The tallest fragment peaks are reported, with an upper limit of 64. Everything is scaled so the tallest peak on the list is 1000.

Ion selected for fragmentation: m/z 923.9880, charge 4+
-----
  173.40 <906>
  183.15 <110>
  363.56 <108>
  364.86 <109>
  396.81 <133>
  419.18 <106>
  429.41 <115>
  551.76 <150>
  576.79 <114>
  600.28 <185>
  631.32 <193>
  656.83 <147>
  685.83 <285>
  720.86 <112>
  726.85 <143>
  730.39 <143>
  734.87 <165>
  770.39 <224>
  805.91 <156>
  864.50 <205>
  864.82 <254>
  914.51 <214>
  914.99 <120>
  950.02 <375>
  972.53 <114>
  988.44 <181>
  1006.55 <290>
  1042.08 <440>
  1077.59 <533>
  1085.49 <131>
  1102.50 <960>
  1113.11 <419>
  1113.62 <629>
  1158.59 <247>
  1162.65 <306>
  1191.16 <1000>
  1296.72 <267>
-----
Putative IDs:
1) TVGSHGGTYGANPIGVAAAIATIDVIKEEGLVENAAAR [90%]
Error: +1.6 ppm
Explained intensity: 71%
Backbone bonds with an ion: 14 of 37
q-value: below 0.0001
Taxon: Ferrimicrobium acidiphilum
Neutral mass: 3691.923 Da
Peak labels: 631.32 [y6] | 730.39 [y7] | 1158.59 [y11] | 914.51 [y17++] | 950.02 [y18++] | 1006.55 [y19++] | 1042.08 [y20++] | 1077.59 [y21++] | 1113.11 [y22++] | 1162.65 [y23++] | 1191.16 [y24++] | 864.50 [y26+++] | 988.44 [b11] | 1102.50 [b12] | 551.76 [b12++] | 600.28 [b13++] | 656.83 [b14++] | 734.87 [b16++] | 770.39 [b17++] | 805.91 [b18++] | 1085.49 [b12-NH3] | 1113.62 [y22++ iso1]

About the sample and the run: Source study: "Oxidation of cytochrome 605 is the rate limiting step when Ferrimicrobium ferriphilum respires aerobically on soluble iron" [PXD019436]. Origin (species): Ferrimicrobium acidiphilum DSM 19497. Sample conditions: run type: fraction series; strain: DSM 19497; material: cells; fraction: basic reverse phase fraction 02. Proteolysis: trypsin. How were the spectra acquired? On Orbitrap Fusion, using HCD.